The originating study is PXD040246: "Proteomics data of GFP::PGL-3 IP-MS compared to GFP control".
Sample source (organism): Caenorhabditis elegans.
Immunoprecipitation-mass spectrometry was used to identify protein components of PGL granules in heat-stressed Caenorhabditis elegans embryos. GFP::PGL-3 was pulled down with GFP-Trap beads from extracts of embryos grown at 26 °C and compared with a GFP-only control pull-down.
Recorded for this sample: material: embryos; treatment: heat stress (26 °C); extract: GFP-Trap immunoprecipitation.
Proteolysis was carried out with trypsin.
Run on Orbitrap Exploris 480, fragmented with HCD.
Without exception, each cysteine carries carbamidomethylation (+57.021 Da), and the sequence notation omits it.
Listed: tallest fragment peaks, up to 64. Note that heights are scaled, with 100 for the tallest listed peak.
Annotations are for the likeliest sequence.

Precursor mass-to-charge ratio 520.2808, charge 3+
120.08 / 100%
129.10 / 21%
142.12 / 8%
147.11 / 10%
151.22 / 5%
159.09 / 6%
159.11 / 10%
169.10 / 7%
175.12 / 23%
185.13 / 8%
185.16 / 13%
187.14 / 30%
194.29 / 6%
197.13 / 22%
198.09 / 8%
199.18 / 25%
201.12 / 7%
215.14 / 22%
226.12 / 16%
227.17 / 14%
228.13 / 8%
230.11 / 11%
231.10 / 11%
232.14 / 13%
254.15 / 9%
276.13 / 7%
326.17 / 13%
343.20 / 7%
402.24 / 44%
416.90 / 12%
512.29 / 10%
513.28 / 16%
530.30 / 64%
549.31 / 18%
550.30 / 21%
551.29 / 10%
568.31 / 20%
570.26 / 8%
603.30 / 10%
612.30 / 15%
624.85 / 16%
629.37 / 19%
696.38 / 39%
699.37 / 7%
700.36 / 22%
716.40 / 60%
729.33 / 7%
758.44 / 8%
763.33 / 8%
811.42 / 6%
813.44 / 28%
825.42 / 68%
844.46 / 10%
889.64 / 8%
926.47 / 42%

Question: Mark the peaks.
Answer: 175.12 is y1, 232.14 is y2, 402.24 is y4, 530.30 is y5, 629.37 is y6, 716.40 is y7, 844.46 is y8, 230.11 is b2, 343.20 is b3, 568.31 is b6, 513.28 is y5-NH3, 699.37 is y7-NH3, 326.17 is b3-NH3, 550.30 is b6-H2O, 825.42 is b8-H2O, 169.10 is internal PA, 187.14 is internal TL-CO, 197.13 is internal TL-H2O, 215.14 is internal TL, 226.12 is internal PAG, 228.13 is internal VQ, 120.08 is immonium F

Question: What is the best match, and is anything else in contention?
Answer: QTLPAGFQSVQGLGR, 0.99

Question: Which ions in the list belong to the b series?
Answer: b2, b3 and b6.

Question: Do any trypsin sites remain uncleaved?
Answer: Missed cleavages: none.

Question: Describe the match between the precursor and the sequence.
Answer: The m/z calculates to 520.2827, so the error is -3.7 ppm.

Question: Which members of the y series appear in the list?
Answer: y1, y2, y4, y5, y6, y7 and y8.